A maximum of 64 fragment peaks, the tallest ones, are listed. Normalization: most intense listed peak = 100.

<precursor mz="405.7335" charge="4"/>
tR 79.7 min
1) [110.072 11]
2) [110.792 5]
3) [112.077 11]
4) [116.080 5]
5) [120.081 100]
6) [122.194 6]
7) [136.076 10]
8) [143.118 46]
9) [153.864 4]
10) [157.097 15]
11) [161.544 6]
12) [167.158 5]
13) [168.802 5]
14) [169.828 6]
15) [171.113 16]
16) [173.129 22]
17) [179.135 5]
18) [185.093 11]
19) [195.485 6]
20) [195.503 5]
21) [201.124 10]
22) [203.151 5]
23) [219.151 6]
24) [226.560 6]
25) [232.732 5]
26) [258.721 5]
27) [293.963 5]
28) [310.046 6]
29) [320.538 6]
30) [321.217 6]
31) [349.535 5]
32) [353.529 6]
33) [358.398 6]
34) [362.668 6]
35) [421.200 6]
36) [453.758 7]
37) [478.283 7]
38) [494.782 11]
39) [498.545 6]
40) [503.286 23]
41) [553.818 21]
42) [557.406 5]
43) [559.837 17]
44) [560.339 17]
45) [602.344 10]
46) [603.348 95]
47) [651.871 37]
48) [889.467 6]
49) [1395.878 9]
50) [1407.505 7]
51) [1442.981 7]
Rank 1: AVFPSIVGRPRHQGV (90%)
PTMs: none | Chemical formula: C73H118N24O18 | Intensity explained: 66% | Bonds covered: 6 of 14 | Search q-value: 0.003 | Observed mass: 1618.905 Da
Fragment annotation:
  120.081 imm F
  603.348 y11^2
  143.118 a2
  651.871 y12^2
  503.286 y9^2
  173.129 int(SI-CO)
  560.339 y10^2 M+1
  559.837 y10^2
  171.113 b2
  157.097 y2-H2O
  110.072 imm H
  185.093 int(PS)
  494.782 y9-NH3^2
  201.124 int(SI)
  453.758 y8^2
  889.467 y8-NH3

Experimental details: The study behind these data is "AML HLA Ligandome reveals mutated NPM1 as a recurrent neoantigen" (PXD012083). In terms of species, the sample is from Homo sapiens. Experimental condition: material: peripheral blood mononuclear cells; clinical group: acute myeloid leukemia; extract: HLA-bound peptides (immunoprecipitation). Measurement was carried out with no protease digestion. Fragmentation was done with HCD.